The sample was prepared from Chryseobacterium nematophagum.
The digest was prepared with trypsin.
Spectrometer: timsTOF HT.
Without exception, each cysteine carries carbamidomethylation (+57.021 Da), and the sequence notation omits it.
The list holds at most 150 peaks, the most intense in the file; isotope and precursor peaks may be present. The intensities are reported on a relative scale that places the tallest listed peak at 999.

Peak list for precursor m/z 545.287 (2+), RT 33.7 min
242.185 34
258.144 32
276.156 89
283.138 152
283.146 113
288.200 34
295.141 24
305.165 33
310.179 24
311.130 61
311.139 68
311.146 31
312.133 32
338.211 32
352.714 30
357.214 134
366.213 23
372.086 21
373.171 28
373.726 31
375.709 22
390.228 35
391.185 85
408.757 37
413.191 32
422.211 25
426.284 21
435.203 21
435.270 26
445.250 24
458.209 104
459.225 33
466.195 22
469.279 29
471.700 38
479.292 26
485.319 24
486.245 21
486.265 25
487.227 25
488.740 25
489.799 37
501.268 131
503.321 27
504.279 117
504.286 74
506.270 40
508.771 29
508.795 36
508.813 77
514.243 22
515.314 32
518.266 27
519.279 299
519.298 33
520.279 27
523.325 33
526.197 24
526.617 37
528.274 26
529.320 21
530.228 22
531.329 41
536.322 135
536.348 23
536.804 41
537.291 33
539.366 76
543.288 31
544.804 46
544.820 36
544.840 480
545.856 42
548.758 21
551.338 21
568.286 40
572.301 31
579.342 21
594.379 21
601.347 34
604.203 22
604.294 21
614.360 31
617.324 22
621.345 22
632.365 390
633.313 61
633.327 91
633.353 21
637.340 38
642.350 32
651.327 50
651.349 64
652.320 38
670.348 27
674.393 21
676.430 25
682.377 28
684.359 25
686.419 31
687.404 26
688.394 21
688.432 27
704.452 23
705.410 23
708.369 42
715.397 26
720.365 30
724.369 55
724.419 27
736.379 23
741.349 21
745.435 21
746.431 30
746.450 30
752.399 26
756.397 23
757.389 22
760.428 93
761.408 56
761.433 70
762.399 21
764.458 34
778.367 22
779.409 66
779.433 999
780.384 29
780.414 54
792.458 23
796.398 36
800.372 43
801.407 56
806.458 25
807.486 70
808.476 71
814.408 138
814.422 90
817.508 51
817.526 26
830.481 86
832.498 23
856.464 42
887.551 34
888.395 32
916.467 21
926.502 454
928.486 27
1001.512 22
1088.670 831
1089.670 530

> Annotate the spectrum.
mz,ion
276.156,y2 +EK
391.185,y3 +D
519.279,y4 +K
632.365,y5 +L
779.433,y6 +F
926.502,y7 +F
311.139,b2 +YF
458.209,b3 +F
814.408,b6 +LKD
258.144,y2-H2O
373.171,y3-H2O
501.268,y4-H2O
614.360,y5-H2O
762.399,y6-NH3
796.398,b6-H2O
283.146,a2
242.185,int. LK
357.214,int. LKD
504.286,int. FLKD
536.322,int. FFLK
520.279,y4 isotope

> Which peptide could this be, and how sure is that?
- YFFLKDEK: 99%

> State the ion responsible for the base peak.
You are looking at y6 at m/z 779.433, which corresponds to the last 6 residues (FLKDEK), charge 1+.

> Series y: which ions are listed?
y2, y3, y4, y5, y6 and y7.